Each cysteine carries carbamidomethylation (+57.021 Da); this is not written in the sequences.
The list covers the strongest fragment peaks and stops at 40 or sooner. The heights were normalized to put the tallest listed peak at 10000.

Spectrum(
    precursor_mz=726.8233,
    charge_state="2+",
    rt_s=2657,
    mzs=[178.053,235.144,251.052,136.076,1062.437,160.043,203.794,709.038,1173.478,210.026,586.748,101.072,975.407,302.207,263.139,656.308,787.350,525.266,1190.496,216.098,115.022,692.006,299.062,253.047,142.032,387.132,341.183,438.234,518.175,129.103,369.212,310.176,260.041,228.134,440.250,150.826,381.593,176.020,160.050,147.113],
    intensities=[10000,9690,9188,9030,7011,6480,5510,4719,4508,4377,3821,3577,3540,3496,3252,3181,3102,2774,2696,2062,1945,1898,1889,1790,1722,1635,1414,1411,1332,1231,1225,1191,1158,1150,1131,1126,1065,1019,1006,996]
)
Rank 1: YVQSGMMMSQYK
Certainty: secure, 99%
PTMs: none; Elemental formula: C62H97N15O19S3; Calculated monoisotopic mass: 1451.6247 Da; Explained intensity: 50%; Bond coverage: 9 of 11; Source protein: Nipped-B-like protein (NIPBL, Q6KC79); Protein positions: 116-127; Measured neutral mass: 1451.632 Da
Labelled peaks: 147.113 y1 | 310.176 y2 | 438.234 y3 | 525.266 y4 | 656.308 y5 | 787.350 y6 | 975.407 y8 | 1062.437 y9 | 1190.496 y10 | 263.139 b2 | 129.103 y1-H2O | 1173.478 y10-NH3 | 586.748 y10-H2O++ | 235.144 a2 | 216.098 internal QS | 228.134 internal VQ | 101.072 Imm-Q | 136.076 Imm-Y

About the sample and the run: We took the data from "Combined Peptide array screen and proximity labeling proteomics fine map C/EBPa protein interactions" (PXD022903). The sample originates from Homo sapiens. The sample: strain: NB4; material: cells; extract: neutravidin pulldown of biotinylated proteins; method: BioID, label-free DDA, Q Exactive HF-X. Proteins were subjected to digestion with trypsin. Dissociation method: HCD.